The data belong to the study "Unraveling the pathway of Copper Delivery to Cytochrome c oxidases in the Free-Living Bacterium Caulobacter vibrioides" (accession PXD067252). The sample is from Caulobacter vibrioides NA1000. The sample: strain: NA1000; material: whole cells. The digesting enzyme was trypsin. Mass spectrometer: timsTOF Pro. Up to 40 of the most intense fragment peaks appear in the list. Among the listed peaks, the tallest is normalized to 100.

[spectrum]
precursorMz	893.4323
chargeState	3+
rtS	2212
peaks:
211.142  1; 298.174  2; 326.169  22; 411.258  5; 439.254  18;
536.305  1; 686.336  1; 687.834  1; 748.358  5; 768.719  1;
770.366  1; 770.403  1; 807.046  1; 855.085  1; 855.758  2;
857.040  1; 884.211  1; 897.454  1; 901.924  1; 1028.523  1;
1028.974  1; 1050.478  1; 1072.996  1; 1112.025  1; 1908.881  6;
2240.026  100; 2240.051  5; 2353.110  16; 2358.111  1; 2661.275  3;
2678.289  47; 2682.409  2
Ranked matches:
  DPILPSFPTGDGRNEAEELEHQAR - 0.60
  something unlisted - 0.40
Explained peaks: internal PI at 211.142, a3 at 298.174, b3 at 326.169, a4 at 411.258, b4 at 439.254, b5 at 536.305, b7 at 770.403, y23^3 at 855.085, y17 at 1908.881, y20 at 2240.026, y21 at 2353.110, precursor at 2678.289